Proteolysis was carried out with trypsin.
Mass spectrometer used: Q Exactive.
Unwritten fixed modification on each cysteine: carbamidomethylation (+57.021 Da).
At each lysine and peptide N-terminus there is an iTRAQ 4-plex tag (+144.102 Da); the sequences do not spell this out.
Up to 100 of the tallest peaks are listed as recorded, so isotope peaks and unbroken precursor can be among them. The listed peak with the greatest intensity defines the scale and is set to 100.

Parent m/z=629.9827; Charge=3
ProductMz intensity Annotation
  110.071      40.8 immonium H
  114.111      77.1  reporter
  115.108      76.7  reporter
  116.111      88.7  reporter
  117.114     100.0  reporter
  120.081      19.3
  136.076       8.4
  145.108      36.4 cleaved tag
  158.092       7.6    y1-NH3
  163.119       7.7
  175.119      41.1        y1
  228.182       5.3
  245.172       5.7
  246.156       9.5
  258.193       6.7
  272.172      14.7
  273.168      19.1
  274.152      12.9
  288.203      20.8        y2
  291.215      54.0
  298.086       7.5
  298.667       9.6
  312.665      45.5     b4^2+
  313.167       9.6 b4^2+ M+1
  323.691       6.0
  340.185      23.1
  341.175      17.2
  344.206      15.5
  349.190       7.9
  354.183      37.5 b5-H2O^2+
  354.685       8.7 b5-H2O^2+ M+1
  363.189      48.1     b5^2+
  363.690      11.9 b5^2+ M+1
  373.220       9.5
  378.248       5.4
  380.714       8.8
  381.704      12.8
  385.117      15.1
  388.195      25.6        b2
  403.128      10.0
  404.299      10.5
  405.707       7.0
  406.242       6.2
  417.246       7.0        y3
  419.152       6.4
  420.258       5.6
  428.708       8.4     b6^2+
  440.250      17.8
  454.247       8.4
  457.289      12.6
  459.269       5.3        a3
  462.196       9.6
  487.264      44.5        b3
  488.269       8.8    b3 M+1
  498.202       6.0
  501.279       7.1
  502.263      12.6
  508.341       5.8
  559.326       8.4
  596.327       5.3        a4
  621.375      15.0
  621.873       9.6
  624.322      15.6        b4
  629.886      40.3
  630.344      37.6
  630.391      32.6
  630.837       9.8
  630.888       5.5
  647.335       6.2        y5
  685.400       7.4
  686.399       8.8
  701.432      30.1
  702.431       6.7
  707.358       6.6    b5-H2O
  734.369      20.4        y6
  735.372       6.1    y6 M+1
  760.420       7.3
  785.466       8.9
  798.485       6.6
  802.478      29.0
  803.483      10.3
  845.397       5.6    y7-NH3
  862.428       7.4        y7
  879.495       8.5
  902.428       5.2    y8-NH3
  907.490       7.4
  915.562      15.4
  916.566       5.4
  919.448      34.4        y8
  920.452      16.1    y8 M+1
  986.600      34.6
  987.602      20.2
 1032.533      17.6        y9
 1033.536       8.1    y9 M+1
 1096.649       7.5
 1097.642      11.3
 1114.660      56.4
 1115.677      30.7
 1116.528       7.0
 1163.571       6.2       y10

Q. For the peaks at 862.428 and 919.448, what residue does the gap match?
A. Gap 57.020: glycine (G), residue mass 57.021.

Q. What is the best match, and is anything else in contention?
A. NEVHTMLGQSTEEIR (99%)

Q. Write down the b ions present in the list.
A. b2, b3, b4, b5 and b6.

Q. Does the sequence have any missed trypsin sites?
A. None present.